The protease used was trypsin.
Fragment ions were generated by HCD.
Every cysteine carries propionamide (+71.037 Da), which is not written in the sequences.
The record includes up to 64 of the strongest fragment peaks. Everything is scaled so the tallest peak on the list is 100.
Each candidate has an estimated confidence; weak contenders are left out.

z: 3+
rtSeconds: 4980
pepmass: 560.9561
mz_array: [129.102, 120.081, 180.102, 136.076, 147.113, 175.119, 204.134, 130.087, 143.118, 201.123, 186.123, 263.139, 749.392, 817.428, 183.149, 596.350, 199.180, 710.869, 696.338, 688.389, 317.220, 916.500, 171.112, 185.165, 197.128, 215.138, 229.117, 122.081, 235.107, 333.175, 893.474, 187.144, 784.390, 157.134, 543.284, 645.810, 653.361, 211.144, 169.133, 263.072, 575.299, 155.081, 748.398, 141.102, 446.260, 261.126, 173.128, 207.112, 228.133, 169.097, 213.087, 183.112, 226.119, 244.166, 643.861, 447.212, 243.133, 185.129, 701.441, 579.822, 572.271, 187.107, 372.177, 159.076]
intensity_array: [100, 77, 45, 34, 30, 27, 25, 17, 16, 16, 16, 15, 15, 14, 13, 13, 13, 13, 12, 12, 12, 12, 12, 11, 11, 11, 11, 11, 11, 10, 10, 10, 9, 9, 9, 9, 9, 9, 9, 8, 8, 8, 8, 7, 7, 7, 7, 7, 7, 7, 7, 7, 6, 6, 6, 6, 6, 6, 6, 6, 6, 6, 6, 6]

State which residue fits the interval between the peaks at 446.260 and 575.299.
The residue matching the gap of 129.039 is glutamate (E), residue mass 129.043.

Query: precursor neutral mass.
1679.846 Da, which is the difference m/z − 1.00728 multiplied by 3.

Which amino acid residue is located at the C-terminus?
K, lysine.

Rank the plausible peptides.
IM(ox)DFGGKVELEEIGK (confident, 99%)

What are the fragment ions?
120.081 → immonium F
129.102 → y(1)-18
130.087 → y(1)-17
147.113 → y(1)
186.123 → y(2)-18
187.107 → y(2)-17
197.128 → b(2)-64
204.134 → y(2)
261.126 → b(2)
317.220 → y(3)
372.177 → int ELE
446.260 → y(4)
575.299 → y(5)
579.822 → y(11)^2
653.361 → y(12)^2
688.389 → y(6)
710.869 → y(13)^2
784.390 → y(14)^2
817.428 → y(7)
916.500 → y(8)

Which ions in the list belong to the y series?
y1, y2, y3, y4, y5, y6, y7, y8, y11, y12, y13 and y14.

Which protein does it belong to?
ATP synthase subunit alpha (PANT1444_LOCUS12578, A0A7S0HS29, Phaeocystis antarctica), residues 67 to 81.

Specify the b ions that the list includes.
b2.